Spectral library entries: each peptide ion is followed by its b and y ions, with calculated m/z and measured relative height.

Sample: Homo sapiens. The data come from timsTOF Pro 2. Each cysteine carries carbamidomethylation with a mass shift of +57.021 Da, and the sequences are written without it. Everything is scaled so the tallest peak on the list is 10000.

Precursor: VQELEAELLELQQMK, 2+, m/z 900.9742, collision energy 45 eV
357.177,5522 b3
470.261,5083 b4
534.270,7402 y4
599.304,4475 b5
647.354,3040 y5
670.341,5303 b6
776.397,2708 y6
799.383,4973 b7
889.481,1768 y7
912.467,2874 b8
1002.565,2542 y8
1025.551,5913 b9
1131.608,3315 y9
1154.594,5083 b10
1202.645,10000 y10
1331.688,4089 y11
1444.772,5469 y12

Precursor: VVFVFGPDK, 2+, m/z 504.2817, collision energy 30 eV
346.213,1304 b3
359.193,1218 y3
416.214,4255 y4
445.281,862 b4
563.282,6909 y5
662.351,2058 y6
809.419,10000 y7
908.488,1455 y8

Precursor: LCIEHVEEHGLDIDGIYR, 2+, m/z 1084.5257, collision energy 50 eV
508.288,10000 y4
623.315,6133 y5
736.399,3809 y6
752.376,3572 b6
851.426,4941 y7
1010.461,1964 b8
1021.531,2202 y9
1432.653,1608 b12
1660.764,2976 b14

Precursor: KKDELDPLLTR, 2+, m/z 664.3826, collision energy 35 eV
372.224,4482 b3
599.388,10000 y5
714.414,4023 y6
729.378,2413 b6
827.499,6553 y7
956.541,2988 y8
1071.568,5059 y9
1153.646,2874 b10
1199.663,5000 y10